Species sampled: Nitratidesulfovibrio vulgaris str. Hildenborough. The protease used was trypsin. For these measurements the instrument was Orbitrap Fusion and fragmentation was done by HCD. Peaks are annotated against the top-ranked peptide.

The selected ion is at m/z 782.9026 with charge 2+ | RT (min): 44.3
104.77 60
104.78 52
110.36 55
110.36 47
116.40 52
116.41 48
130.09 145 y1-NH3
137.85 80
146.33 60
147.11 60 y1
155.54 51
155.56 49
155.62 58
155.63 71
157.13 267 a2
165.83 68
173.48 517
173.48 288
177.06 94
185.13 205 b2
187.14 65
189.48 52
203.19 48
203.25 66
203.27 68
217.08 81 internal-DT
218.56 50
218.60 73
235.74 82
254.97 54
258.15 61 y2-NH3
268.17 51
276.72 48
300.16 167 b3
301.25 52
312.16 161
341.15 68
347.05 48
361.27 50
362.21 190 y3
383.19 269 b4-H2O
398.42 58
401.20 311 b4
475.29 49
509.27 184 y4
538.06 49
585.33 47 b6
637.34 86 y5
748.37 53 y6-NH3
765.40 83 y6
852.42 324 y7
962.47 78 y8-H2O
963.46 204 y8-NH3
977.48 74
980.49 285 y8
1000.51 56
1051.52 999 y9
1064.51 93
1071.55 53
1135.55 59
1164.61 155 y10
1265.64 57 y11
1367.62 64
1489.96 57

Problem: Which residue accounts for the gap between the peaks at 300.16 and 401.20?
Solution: Taking the difference yields 101.04, in agreement with threonine (T), residue mass 101.05.

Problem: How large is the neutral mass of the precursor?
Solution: 1563.791 Da, obtained as 2 × (m/z − 1.00728).

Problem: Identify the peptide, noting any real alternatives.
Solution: {"ALDTLAQSQQFSQK": 0.99}